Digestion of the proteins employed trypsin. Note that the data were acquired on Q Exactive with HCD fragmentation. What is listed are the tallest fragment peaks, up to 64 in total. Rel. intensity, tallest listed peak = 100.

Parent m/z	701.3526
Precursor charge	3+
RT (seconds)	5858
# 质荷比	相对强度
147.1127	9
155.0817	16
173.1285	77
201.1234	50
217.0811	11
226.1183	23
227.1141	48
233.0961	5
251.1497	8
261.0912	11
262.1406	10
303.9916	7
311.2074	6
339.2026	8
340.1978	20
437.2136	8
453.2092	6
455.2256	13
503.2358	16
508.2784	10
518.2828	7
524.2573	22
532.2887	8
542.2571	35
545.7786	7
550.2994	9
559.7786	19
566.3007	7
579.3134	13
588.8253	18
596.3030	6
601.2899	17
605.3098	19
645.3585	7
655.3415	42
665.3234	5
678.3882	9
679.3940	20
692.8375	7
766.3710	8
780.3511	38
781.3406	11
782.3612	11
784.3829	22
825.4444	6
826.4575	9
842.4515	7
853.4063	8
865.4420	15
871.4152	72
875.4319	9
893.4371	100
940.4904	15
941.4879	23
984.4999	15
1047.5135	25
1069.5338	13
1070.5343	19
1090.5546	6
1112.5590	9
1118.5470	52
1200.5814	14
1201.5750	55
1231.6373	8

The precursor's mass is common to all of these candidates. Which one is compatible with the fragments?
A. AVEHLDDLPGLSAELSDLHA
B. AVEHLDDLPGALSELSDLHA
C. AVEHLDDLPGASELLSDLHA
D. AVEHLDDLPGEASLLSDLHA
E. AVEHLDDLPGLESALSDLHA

Answer: B

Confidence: 0.99
Identified fragments:
- internal PG, 155.0817
- internal LS-CO, 173.1285
- internal LS, 201.1234
- internal SE, 217.0811
- internal PGA, 226.1183
- y2, 227.1141
- internal HL, 251.1497
- internal LPGA, 339.2026
- y3, 340.1978
- b4, 437.2136
- internal SDLH, 453.2092
- y4, 455.2256
- b10++, 524.2573
- b5-H2O, 532.2887
- y5, 542.2571
- b5, 550.2994
- b11++, 559.7786
- y12-H2O++, 596.3030
- y12++, 605.3098
- y6, 655.3415
- b6, 665.3234
- y7-H2O, 766.3710
- b7, 780.3511
- y7, 784.3829
- y8-H2O, 853.4063
- a8, 865.4420
- y8, 871.4152
- b8-H2O, 875.4319
- b8, 893.4371
- y9, 984.4999
- b10, 1047.5135
- a11, 1090.5546
- y11, 1112.5590
- b11, 1118.5470
- b12, 1231.6373